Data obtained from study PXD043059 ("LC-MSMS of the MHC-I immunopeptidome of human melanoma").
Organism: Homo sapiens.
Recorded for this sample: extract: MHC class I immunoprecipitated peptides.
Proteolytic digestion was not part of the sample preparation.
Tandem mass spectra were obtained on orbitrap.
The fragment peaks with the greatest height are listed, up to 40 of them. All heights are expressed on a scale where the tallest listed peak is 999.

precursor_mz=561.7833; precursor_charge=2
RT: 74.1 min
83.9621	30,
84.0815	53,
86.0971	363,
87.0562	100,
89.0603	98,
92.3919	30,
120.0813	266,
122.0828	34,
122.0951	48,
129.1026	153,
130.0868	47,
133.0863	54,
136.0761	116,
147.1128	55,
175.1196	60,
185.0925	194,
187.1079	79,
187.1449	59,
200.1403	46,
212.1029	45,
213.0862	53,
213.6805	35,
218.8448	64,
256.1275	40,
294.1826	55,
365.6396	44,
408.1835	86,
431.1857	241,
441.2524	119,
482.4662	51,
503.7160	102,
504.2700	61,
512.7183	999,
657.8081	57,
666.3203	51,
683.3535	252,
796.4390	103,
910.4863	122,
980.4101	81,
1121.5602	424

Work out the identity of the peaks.
147.1128,y1 +K
294.1826,y2 +F
441.2524,y3 +F
683.3535,y5 +NQ
796.4390,y6 +I
910.4863,y7 +N
504.2700,y8(2+) +P
213.0862,b2 +DP
129.1026,y1-18
130.0868,y1-17
666.3203,y5-17
185.0925,a2
84.0815,immonium K-17
86.0971,immonium L/I
87.0562,immonium N
120.0813,immonium F

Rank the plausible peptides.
{"DPNINQFFK": "99%"}

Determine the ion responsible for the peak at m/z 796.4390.
Ion y6 is the peak at m/z 796.4390: the last 6 residues (INQFFK), charge 1+.